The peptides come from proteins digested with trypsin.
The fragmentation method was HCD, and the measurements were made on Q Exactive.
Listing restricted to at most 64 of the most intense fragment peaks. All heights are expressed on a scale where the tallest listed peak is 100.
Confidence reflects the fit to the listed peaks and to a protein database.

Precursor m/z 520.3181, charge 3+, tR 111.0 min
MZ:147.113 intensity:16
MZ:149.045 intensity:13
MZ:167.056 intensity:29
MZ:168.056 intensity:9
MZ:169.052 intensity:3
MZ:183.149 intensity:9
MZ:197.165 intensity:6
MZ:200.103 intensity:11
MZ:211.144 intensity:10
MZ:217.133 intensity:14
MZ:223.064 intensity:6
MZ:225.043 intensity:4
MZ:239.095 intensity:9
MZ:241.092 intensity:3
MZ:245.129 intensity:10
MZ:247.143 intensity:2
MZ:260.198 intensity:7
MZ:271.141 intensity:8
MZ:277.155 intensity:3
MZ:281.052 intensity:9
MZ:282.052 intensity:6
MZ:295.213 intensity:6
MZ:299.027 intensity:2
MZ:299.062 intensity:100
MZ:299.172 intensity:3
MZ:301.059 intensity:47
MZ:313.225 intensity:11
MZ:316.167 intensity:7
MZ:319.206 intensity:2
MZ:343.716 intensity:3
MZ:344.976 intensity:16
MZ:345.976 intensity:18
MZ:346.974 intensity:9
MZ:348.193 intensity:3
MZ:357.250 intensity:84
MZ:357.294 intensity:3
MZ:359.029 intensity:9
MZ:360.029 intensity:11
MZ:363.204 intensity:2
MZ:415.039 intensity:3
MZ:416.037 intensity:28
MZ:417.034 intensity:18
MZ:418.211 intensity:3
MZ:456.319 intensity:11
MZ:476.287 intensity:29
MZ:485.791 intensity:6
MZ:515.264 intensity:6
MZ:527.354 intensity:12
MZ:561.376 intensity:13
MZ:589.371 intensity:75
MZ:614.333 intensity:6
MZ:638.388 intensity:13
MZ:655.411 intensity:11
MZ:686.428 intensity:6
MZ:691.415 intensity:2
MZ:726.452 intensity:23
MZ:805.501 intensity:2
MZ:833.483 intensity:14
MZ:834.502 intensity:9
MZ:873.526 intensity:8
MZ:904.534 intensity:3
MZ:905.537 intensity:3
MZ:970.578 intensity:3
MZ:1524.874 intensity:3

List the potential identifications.
* KAIYIPFAQAVPLK 0.99

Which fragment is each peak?
357.250 = y3, 589.371 = b5, 476.287 = b4, 726.452 = y7, 147.113 = y1, 217.133 = internal PF-CO, 833.483 = b7, 638.388 = y6-NH3, 561.376 = a5, 527.354 = y5, 456.319 = y4, 200.103 = internal AQ, 655.411 = y6, 313.225 = b3, 245.129 = internal PF, 211.144 = internal IP, 183.149 = internal IP-CO, 271.141 = internal AQA, 873.526 = y8, 260.198 = y2, 316.167 = internal PFA, 614.333 = internal PFAQAV, 295.213 = b3-H2O, 686.428 = b6, 515.264 = internal PFAQA, 485.791 = y9 2+, 970.578 = y9, 348.193 = internal AIY, 277.155 = internal IY, 343.716 = b6 2+, 299.172 = internal QAV, 905.537 = b8 isotope, 418.211 = internal FAQA, 904.534 = b8, 805.501 = a7

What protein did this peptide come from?
CoB--CoM heterodisulfide reductase iron-sulfur subunit A (MMINT_04810, R9T911, Methanomassiliicoccus intestinalis), residues 134 to 147; it is shared, with other genes numbering 1.